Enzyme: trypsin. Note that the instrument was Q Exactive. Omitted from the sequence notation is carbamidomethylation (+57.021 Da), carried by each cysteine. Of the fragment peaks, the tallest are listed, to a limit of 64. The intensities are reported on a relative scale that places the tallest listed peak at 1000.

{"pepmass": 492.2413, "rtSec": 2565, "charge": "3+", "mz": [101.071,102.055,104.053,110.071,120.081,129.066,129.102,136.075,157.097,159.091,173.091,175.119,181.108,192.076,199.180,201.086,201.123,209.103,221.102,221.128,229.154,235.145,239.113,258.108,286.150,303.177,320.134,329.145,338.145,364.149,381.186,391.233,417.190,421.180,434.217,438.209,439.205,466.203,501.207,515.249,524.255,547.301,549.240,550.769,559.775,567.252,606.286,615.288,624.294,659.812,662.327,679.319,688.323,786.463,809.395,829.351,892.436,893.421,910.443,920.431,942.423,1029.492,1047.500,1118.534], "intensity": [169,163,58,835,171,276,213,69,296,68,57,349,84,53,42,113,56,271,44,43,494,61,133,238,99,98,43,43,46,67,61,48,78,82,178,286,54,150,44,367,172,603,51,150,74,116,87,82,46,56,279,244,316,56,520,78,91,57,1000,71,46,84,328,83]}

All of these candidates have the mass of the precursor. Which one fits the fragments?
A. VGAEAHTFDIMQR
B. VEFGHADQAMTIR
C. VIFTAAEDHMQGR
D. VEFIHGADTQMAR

Option A. Count of matched b and y ions: 15 for A, 2 for B, 2 for C and 3 for D.

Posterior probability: 99%
Peaks accounted for:
* 175.119 = y1 +R
* 303.177 = y2 +Q
* 434.217 = y3 +M
* 547.301 = y4 +I
* 662.327 = y5 +D
* 809.395 = y6 +F
* 910.443 = y7 +T
* 1047.500 = y8 +H
* 524.255 = y8^2
* 1118.534 = y9 +A
* 559.775 = y9^2
* 624.294 = y10^2 +E
* 659.812 = y11^2 +A
* 688.323 = y12^2 +G
* 157.097 = b2 +VG
* 286.150 = y2-17
* 417.190 = y3-17
* 892.436 = y7-18
* 893.421 = y7-17
* 1029.492 = y8-18
* 515.249 = y8-18^2
* 550.769 = y9-18^2
* 615.288 = y10-18^2
* 679.319 = y12-18^2
* 129.102 = a2
* 129.066 = internal GA
* 173.091 = internal AE-28
* 181.108 = internal AH-28
* 201.086 = internal AE
* 209.103 = internal AH
* 221.102 = internal HT-18
* 239.113 = internal HT
* 258.108 = internal GAE
* 320.134 = internal EAH-18
* 329.145 = internal GAEA
* 338.145 = internal EAH
* 364.149 = internal TFD
* 501.207 = internal HTFD
* 101.071 = imm(Q)
* 102.055 = imm(E)
* 104.053 = imm(M)
* 110.071 = imm(H)
* 120.081 = imm(F)